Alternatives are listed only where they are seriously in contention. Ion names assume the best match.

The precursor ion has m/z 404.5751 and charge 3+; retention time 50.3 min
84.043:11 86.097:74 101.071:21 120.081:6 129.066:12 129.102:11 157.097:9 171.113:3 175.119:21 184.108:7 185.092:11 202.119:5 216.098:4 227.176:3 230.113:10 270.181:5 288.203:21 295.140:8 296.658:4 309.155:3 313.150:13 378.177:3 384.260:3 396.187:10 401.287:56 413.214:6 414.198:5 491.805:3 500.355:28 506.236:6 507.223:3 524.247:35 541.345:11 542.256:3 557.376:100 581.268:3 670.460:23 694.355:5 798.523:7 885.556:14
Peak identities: 175.119 = y1+ +R, 288.203 = y2+ +L, 401.287 = y3+ +I, 500.355 = y4+ +V, 557.376 = y5+ +G, 670.460 = y6+ +I, 798.523 = y7+ +Q, 885.556 = y8+ +S, 491.805 = y9++ +P, 129.066 = b2+ +GA, 230.113 = b3+ +T, 414.198 = b5+ +PS, 542.256 = b6+ +Q, 384.260 = y3-NH3+, 309.155 = b4-H2O+, 396.187 = b5-H2O+, 524.247 = b6-H2O+, 694.355 = b8-H2O+, 101.071 = a2+, 202.119 = a3+, 129.102 = int GV-CO, 157.097 = int GV, 171.113 = int IG, 185.092 = int PS, 216.098 = int SQ, 227.176 = int IL, 270.181 = int IGV, 295.140 = int PSQ-H2O, 313.150 = int PSQ, 84.043 = Imm-Q-NH3, 86.097 = Imm-L/I
Plausible peptides:
#1 GATPSQIGVILR: near certain, 99%
PTMs: none; Share of listed intensity explained: 92%; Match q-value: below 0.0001; Source protein: Small ribosomal subunit protein uS15 N-terminal domain-containing protein (SMACR_00420, A0A8S8ZUF8); Organism: Sordaria macrospora; Measured neutral mass: 1210.703 Da; Order not shown by the fragments: G1-A2

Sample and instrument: Source species: Sordaria macrospora. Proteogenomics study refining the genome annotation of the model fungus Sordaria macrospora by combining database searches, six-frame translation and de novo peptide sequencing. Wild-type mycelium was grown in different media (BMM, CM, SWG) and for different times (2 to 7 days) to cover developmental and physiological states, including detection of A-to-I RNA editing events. Conditions of this sample: strain: R19027 (wild type); genotype: wild type; genome: PRJNA391581; material: mycelium; time: 7 days; medium: BMM liquid medium; method: trypsin digestion, pH 8. Peptides were produced with trypsin as the protease.